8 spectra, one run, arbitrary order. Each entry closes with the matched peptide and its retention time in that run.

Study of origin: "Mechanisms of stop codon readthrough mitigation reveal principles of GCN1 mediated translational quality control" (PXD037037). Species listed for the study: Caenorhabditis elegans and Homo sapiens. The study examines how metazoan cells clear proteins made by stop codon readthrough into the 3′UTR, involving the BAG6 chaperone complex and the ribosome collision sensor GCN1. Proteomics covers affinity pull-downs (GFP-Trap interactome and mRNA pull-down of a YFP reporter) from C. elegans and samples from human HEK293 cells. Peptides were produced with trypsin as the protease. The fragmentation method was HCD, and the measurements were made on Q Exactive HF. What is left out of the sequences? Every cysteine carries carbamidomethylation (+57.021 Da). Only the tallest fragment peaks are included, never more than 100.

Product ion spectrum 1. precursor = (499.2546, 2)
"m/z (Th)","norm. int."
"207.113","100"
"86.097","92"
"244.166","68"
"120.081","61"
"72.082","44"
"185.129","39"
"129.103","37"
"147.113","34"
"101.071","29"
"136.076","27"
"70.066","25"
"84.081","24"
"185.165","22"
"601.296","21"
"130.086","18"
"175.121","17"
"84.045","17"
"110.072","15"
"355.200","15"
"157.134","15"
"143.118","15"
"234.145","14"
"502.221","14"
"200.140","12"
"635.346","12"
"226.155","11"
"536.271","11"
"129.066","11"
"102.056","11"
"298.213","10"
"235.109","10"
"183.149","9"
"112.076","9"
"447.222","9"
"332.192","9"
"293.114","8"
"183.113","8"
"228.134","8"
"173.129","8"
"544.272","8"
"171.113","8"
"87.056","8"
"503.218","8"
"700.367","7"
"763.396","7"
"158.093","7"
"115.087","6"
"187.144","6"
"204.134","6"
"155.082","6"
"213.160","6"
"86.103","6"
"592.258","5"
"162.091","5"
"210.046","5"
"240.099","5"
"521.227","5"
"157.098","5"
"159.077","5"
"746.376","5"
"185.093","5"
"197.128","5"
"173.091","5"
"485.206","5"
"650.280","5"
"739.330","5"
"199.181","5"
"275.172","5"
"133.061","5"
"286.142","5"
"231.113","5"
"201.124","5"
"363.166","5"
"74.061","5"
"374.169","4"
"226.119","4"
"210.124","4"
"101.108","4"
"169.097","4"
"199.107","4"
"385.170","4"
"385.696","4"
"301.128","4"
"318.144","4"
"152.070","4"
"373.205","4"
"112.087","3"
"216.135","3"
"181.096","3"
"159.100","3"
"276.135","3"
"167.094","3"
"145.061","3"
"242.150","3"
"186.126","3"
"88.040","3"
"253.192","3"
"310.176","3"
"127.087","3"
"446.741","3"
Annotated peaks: 147.11 is y1 +K | 244.17 is y2 +P | 373.21 is y3 +E | 536.27 is y4 +Y | 635.35 is y5 +V | 763.40 is y6 +Q | 235.11 is b2 +SF | 363.17 is b3 +Q | 129.10 is y1-H2O | 130.09 is y1-NH3 | 226.16 is y2-H2O | 355.20 is y3-H2O | 746.38 is y6-NH3 | 447.22 is y7-NH3++ | 207.11 is a2 | 70.07 is imm(P) | 72.08 is imm(V) | 84.05 is imm(E-H2O) | 84.08 is imm(K-NH3) | 101.07 is imm(Q) | 101.11 is imm(K) | 102.06 is imm(E) | 120.08 is imm(F) | 136.08 is imm(Y)
Proposed peptide: SFQVYEPK
Certainty: almost certain
RT (min): 67.0

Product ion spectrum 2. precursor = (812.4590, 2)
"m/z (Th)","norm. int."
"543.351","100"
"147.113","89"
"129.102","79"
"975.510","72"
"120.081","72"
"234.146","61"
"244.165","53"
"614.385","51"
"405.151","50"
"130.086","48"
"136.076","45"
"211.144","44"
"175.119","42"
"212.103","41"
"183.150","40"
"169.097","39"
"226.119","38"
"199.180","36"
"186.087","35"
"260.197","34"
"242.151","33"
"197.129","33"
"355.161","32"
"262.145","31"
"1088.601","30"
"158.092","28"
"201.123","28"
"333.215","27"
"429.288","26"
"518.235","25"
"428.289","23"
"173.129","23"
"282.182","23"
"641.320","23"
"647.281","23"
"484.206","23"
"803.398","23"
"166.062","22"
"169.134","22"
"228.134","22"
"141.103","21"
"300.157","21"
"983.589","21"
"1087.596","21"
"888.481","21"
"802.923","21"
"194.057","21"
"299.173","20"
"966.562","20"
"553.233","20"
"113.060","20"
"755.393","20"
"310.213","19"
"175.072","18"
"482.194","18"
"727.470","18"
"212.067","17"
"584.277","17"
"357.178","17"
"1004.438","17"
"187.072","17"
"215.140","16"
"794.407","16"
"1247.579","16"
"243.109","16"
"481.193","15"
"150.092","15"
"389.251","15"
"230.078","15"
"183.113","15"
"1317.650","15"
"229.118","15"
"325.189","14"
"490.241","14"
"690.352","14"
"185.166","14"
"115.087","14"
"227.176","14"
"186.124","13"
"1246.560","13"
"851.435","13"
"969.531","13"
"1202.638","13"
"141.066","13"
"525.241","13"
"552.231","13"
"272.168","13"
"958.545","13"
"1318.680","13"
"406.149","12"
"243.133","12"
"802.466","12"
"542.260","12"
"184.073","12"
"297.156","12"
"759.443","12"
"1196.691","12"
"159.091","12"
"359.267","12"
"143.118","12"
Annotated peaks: 147.11 is y1 +K | 234.15 is y2 +S | 333.22 is y3 +V | 543.35 is y5 +PL | 614.39 is y6 +A | 727.47 is y7 +I | 983.59 is y9 +QQ | 1196.69 is y11 +NV | 187.07 is b2 +AD | 300.16 is b3 +L | 542.26 is b5 +QN | 641.32 is b6 +V | 129.10 is y1-H2O | 130.09 is y1-NH3 | 428.29 is y4-H2O | 966.56 is y9-NH3 | 282.18 is IAP internal | 310.21 is PLV internal | 357.18 is DLQ internal
Proposed peptide: ADLQNVQQIAPLVSK
Certainty: almost certain
Probably co-isolated: SSMDNLSEQIETLR (2+, m/z 811.89): 175.07 is b2 | 175.12 is y1 | 389.25 is y3 | 888.48 is y7 | 975.51 is y8 | 1088.60 is y9 | 1202.64 is y10
RT (min): 116.6

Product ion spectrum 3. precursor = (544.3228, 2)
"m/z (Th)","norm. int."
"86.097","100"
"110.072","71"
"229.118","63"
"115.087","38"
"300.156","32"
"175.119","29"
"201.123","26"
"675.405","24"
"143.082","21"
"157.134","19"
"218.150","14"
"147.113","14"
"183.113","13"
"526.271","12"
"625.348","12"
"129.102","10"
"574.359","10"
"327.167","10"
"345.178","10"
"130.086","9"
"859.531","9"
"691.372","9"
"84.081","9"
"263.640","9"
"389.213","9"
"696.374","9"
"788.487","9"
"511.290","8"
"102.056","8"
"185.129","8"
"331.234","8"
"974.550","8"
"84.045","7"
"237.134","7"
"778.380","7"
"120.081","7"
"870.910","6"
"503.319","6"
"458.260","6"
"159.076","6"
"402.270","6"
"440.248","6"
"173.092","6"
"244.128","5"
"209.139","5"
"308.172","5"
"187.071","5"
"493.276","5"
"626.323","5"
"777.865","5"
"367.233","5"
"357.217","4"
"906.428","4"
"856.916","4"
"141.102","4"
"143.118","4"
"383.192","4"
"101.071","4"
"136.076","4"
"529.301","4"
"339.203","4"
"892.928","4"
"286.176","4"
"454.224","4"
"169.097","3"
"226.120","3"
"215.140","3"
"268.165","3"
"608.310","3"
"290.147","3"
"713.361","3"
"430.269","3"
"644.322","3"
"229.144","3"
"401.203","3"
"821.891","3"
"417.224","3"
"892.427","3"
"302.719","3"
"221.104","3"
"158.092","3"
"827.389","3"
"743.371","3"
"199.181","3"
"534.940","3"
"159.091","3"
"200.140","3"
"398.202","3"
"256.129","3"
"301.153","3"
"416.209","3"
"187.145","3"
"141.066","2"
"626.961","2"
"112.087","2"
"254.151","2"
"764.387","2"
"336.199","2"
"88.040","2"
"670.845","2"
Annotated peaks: 147.11 is y1 +K | 218.15 is y2 +A | 331.23 is y3 +I | 402.27 is y4 +A | 503.32 is y5 +T | 574.36 is y6 +A | 675.41 is y7 +T | 788.49 is y8 +L | 859.53 is y9 +A | 430.27 is y9++ | 974.55 is y10 +D | 229.12 is b2 +ID | 300.16 is b3 +A | 129.10 is y1-H2O | 130.09 is y1-NH3 | 200.14 is y2-H2O | 201.12 is a2 | 226.12 is ATA-H2O internal | 244.13 is ATA internal | 268.17 is ALT-H2O internal | 286.18 is ALT internal | 345.18 is TATA internal | 401.20 is DALT internal | 84.08 is imm(K-NH3) | 86.10 is imm(L/I) | 88.04 is imm(D)
Proposed peptide: IDALTATAIAK
Certainty: almost certain
RT (min): 87.7

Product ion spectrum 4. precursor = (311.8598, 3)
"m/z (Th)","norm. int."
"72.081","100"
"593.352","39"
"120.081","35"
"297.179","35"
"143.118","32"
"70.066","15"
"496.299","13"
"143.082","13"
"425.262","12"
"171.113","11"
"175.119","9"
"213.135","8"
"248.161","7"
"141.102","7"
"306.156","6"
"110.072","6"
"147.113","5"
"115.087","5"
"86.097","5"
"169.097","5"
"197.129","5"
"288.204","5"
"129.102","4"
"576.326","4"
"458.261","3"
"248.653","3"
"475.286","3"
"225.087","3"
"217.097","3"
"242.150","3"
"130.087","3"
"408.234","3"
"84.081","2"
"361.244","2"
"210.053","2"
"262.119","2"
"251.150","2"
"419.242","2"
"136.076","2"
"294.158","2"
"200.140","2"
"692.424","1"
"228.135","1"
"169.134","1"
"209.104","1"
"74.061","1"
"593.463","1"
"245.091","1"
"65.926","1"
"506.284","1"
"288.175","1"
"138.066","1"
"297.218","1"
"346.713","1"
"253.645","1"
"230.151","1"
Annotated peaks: 175.12 is y1 +R | 288.20 is y2 +I | 425.26 is y3 +H | 213.14 is y3++ | 496.30 is y4 +A | 248.65 is y4++ | 593.35 is y5 +P | 297.18 is y5++ | 692.42 is y6 +V | 346.71 is y6++ | 171.11 is b2 +VA | 242.15 is b3 +A | 408.23 is y3-NH3 | 576.33 is y5-NH3 | 143.12 is a2 | 115.09 is AA-CO internal | 141.10 is PA-CO internal | 143.08 is AA internal | 169.10 is PA internal | 169.13 is VP-CO internal | 197.13 is VP internal | 209.10 is AH internal | 251.15 is HI internal | 306.16 is PAH internal | 419.24 is PAHI internal | 70.07 is imm(P) | 72.08 is imm(V) | 86.10 is imm(L/I) | 110.07 is imm(H)
Proposed peptide: VAAVPAHIR
Certainty: almost certain
RT (min): 37.1

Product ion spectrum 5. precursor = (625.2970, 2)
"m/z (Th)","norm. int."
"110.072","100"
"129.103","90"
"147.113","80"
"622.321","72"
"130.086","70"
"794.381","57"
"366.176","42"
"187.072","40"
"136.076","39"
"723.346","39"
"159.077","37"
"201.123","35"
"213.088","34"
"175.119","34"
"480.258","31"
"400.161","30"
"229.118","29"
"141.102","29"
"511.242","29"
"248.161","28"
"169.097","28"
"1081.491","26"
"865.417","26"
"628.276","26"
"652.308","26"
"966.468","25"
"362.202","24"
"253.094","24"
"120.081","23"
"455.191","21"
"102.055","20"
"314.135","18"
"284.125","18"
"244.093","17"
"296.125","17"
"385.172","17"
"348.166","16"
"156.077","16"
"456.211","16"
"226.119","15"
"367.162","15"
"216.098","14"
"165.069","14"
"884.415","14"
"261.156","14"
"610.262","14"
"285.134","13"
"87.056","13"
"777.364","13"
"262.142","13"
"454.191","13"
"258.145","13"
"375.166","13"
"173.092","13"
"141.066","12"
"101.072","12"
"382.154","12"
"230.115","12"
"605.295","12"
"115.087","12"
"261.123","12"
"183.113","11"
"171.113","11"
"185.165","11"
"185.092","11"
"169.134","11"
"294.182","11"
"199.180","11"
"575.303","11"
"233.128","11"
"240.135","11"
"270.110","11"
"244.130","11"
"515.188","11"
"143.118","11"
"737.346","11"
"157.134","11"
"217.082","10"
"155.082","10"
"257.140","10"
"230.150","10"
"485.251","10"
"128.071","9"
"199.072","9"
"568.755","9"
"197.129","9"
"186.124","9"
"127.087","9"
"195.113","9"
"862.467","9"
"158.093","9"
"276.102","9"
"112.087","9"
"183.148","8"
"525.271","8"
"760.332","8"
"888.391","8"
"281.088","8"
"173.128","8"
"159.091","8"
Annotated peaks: 147.11 is y1 +K | 248.16 is y2 +T | 362.20 is y3 +N | 525.27 is y4 +Y | 622.32 is y5 +P | 737.35 is y6 +D | 884.42 is y7 +F | 511.24 is y8++ +H | 568.76 is y9++ +D | 229.12 is b2 +LD | 366.18 is b3 +H | 628.28 is b5 +FD | 888.39 is b7 +PY | 129.10 is y1-H2O | 130.09 is y1-NH3 | 230.15 is y2-H2O | 605.30 is y5-NH3 | 348.17 is b3-H2O | 610.26 is b5-H2O | 201.12 is a2 | 375.17 is PYN internal | 400.16 is DHF internal | 515.19 is DHFD internal | 87.06 is imm(N) | 110.07 is imm(H) | 120.08 is imm(F) | 136.08 is imm(Y)
Proposed peptide: LDHFDPYNTK
Certainty: almost certain
RT (min): 52.6

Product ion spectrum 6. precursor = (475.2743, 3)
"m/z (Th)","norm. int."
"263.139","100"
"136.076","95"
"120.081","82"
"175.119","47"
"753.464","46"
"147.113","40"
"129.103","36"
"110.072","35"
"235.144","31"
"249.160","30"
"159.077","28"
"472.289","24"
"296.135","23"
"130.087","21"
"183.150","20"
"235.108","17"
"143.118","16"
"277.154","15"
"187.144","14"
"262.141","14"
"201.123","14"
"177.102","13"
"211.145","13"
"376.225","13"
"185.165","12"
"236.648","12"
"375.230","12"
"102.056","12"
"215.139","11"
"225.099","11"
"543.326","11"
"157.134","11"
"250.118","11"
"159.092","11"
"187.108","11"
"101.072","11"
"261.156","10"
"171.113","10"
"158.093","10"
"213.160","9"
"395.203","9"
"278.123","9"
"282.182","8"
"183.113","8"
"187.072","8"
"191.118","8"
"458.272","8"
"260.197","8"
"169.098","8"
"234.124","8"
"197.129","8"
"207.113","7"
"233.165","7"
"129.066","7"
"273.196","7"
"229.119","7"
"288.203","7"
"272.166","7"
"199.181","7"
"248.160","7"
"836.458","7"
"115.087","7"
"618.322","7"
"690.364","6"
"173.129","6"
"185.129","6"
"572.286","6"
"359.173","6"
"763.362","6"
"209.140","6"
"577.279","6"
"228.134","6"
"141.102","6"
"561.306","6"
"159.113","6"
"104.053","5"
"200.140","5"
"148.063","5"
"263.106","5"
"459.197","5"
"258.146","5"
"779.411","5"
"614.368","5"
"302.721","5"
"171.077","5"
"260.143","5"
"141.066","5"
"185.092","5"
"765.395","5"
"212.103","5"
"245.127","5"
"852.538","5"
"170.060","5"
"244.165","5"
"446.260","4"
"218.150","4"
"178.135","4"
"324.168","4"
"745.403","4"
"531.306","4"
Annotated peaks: 175.12 is y1 +R | 472.29 is y4 +PLS | 236.65 is y4++ | 543.33 is y5 +A | 272.17 is y5++ | 753.46 is y7 +PL | 852.54 is y8 +V | 277.15 is b2 +LY | 572.29 is b5 +ASH | 158.09 is y1-NH3 | 245.13 is y2-NH3 | 228.13 is y4-NH3++ | 249.16 is a2 | 278.12 is ASH-H2O internal | 282.18 is PLA internal | 296.14 is ASH internal | 324.17 is SHV internal | 395.20 is ASHV internal | 459.20 is YASH internal | 110.07 is imm(H) | 136.08 is imm(Y)
Proposed peptide: LYASHVPLAPLSR
Certainty: almost certain
RT (min): 94.1

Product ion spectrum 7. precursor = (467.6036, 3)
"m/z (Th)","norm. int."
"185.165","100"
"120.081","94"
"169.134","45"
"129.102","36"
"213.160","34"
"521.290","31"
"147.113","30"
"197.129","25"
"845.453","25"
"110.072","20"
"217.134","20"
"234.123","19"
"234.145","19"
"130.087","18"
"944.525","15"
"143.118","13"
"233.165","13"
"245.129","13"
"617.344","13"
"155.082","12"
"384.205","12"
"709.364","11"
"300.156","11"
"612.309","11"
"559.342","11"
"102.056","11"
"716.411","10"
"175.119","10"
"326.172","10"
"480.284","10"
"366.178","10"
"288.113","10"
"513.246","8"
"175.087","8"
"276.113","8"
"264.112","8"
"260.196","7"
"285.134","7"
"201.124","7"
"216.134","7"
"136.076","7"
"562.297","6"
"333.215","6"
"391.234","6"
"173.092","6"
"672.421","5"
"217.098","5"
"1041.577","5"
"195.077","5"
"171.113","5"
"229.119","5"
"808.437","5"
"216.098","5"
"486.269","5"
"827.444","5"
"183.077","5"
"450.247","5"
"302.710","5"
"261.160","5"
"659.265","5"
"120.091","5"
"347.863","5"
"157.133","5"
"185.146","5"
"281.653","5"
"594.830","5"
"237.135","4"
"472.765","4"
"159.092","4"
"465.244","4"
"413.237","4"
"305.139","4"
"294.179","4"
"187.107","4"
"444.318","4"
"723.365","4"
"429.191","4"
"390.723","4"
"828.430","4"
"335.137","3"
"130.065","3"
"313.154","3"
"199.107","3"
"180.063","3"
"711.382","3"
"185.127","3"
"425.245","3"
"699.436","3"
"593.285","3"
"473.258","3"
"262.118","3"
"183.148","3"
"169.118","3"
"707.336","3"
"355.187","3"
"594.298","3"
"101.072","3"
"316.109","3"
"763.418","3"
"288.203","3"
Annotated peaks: 147.11 is y1 +K | 234.15 is y2 +S | 333.22 is y3 +V | 480.28 is y4 +F | 617.34 is y5 +H | 716.41 is y6 +V | 845.45 is y7 +E | 944.53 is y8 +V | 472.77 is y8++ | 1041.58 is y9 +P | 521.29 is y9++ | 347.86 is y9+++ | 594.83 is y10++ +F | 213.16 is b2 +VI | 129.10 is y1-H2O | 130.09 is y1-NH3 | 216.13 is y2-H2O | 827.44 is y7-H2O | 828.43 is y7-NH3 | 185.17 is a2 | 169.13 is PV-CO internal | 187.11 is VS internal | 197.13 is PV internal | 201.12 is VE-CO internal | 217.13 is FP-CO internal | 229.12 is VE internal | 233.17 is IF-CO internal | 237.14 is VH internal | 245.13 is FP internal | 261.16 is IF internal | 285.13 is HF internal | 326.17 is PVE internal | 366.18 is EVH internal | 384.21 is VHF internal | 465.24 is VEVH internal | 513.25 is EVHF internal | 562.30 is PVEVH internal | 709.36 is PVEVHF internal | 102.06 is imm(E) | 110.07 is imm(H) | 120.08 is imm(F)
Proposed peptide: VIFPVEVHFVSK
Certainty: almost certain
RT (min): 129.9

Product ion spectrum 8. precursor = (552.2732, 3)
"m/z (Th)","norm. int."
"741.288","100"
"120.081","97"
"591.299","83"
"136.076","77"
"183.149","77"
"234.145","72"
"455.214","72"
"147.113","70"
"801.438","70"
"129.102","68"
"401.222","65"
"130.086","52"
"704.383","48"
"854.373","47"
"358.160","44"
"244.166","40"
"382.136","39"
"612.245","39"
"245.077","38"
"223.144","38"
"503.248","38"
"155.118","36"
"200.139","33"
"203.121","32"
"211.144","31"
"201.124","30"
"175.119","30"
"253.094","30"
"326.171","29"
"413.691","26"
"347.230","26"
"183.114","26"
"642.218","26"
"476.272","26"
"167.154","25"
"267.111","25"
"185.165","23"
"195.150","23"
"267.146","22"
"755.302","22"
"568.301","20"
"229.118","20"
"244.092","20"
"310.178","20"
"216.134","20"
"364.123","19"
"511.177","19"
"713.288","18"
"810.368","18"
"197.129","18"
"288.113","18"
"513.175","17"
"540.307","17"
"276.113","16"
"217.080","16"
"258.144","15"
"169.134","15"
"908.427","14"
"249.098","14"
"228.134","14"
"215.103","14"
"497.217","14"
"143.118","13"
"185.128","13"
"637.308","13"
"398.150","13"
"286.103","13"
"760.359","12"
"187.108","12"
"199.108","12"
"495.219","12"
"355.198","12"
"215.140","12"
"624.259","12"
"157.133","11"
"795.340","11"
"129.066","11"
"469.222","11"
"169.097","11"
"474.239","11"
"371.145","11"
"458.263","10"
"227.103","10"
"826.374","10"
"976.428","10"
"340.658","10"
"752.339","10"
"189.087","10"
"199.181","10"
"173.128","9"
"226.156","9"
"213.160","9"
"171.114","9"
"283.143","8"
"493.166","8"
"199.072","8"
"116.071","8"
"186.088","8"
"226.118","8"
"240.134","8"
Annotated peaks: 147.11 is y1 +K | 234.15 is y2 +S | 347.23 is y3 +I | 476.27 is y4 +E | 591.30 is y5 +D | 704.38 is y6 +I | 801.44 is y7 +P | 401.22 is y7++ | 497.22 is b4 | 612.25 is b5 +D | 741.29 is b6 +E | 371.15 is b6++ | 854.37 is b7 +L | 129.10 is y1-H2O | 130.09 is y1-NH3 | 216.13 is y2-H2O | 458.26 is y4-H2O | 203.12 is a2 | 469.22 is a4 | 713.29 is a6 | 826.37 is a7 | 326.17 is PID internal | 358.16 is DEL internal | 364.12 is EHD-H2O internal | 382.14 is EHD internal | 398.15 is MEH internal | 455.21 is DELP internal | 495.22 is HDEL internal | 511.18 is EHDE internal | 513.18 is MEHD internal | 568.30 is PIDEI internal
Proposed peptide: VMEHDELPIDEISK
Certainty: almost certain
RT (min): 95.6